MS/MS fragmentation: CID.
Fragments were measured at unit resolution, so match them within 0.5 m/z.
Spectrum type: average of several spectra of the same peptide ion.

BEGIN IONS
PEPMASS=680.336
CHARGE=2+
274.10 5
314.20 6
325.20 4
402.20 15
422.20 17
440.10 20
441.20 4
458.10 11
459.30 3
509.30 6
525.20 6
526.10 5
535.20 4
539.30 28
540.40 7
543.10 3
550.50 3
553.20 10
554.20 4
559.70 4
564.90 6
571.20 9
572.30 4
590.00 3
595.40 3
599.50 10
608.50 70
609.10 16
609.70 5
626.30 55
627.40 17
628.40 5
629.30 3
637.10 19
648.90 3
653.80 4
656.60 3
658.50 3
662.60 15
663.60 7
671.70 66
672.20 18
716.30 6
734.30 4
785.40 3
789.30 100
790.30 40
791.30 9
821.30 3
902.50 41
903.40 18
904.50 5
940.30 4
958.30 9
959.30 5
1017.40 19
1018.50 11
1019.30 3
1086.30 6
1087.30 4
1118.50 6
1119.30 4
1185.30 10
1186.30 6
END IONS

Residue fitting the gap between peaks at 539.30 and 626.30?
A difference of 87.00 is observed; it matches serine (S), residue mass 87.03.

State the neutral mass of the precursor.
Applying (m/z − 1.00728) × 2 yields 1358.657 Da.

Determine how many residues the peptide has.
12 amino acid residues.

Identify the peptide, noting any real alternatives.
#1 SGPTDIYSHQVR | 99%

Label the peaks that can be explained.
* 274.10 = y2
* 325.20 = b4-H2O
* 402.20 = y3
* 440.10 = b5-H2O
* 441.20 = b5-H2O isotope
* 458.10 = b5
* 459.30 = b5 isotope
* 509.30 = y8²⁺
* 539.30 = y4
* 540.40 = y4 isotope
* 553.20 = b6-H2O
* 554.20 = b6-H2O isotope
* 559.70 = y9²⁺
* 571.20 = b6
* 572.30 = b6 isotope
* 608.50 = y10²⁺
* 626.30 = y5
* 627.40 = y5 isotope
* 671.70 = prec-H2O²⁺
* 716.30 = b7-H2O
* 734.30 = b7
* 789.30 = y6
* 790.30 = y6 isotope
* 821.30 = b8
* 902.50 = y7
* 903.40 = y7 isotope
* 940.30 = b9-H2O
* 958.30 = b9
* 959.30 = b9 isotope
* 1017.40 = y8
* 1018.50 = y8 isotope
* 1086.30 = b10
* 1087.30 = b10 isotope
* 1118.50 = y9
* 1119.30 = y9 isotope

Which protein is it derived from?
Stringent starvation protein A (sspA, P0ACA3), residues 15 to 26.

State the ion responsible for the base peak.
The ion observed at m/z 789.30 is y6. It represents the last 6 residues (YSHQVR), charge 1+.

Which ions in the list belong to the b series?
b5, b6, b7, b8, b9 and b10.